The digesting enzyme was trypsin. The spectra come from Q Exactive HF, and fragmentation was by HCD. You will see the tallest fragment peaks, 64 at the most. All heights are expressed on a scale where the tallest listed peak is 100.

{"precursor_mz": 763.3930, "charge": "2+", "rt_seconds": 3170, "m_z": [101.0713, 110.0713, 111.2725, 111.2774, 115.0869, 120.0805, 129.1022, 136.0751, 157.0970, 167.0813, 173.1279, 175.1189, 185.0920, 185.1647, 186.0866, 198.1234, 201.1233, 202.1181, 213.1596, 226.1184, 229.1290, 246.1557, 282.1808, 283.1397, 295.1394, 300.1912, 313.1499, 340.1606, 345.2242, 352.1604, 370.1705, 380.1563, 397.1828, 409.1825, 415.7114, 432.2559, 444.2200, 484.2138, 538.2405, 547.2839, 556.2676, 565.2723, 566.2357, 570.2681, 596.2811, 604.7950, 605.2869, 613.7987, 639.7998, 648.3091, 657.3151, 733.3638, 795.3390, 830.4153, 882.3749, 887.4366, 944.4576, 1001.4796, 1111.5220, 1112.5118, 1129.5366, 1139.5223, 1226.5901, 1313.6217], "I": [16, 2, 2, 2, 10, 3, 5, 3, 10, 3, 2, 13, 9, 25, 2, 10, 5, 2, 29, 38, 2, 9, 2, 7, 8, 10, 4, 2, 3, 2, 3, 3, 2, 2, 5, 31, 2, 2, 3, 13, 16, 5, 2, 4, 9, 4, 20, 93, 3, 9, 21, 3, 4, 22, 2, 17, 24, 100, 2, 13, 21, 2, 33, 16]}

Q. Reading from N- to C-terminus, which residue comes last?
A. Residue: arginine (R).

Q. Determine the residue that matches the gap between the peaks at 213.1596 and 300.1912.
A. Taking the difference yields 87.0316, in agreement with serine (S), residue mass 87.0320.

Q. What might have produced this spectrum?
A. VLSPQGGGPWDSVAR (prob. 0.99)

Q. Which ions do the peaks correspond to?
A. 175.1189 [y1 +R], 246.1557 [y2 +A], 345.2242 [y3 +V], 432.2559 [y4 +S], 547.2839 [y5 +D], 733.3638 [y6 +W], 830.4153 [y7 +P], 415.7114 [y7^2+], 887.4366 [y8 +G], 444.2200 [y8^2+], 944.4576 [y9 +G], 1001.4796 [y10 +G], 1129.5366 [y11 +Q], 565.2723 [y11^2+], 1226.5901 [y12 +P], 613.7987 [y12^2+], 1313.6217 [y13 +S], 657.3151 [y13^2+], 213.1596 [b2 +VL], 300.1912 [b3 +S], 229.1290 [y2-NH3], 1111.5220 [y11-H2O], 1112.5118 [y11-NH3], 556.2676 [y11-H2O^2+], 604.7950 [y12-H2O^2+], 605.2869 [y12-NH3^2+], 648.3091 [y13-H2O^2+], 282.1808 [b3-H2O], 185.1647 [a2], 157.0970 [int(SP-CO)], 167.0813 [int(SP-H2O)], 173.1279 [int(LS-CO)], 185.0920 [int(SP)], 186.0866 [int(QG)], 198.1234 [int(PQ-CO)], 201.1233 [int(LS)], 226.1184 [int(PQ)], 283.1397 [int(PQG)], 295.1394 [int(SPQ-H2O)], 313.1499 [int(SPQ)], 340.1606 [int(PQGG)], 370.1705 [int(SPQG)], 397.1828 [int(PQGGG)], 101.0713 [imm(Q)]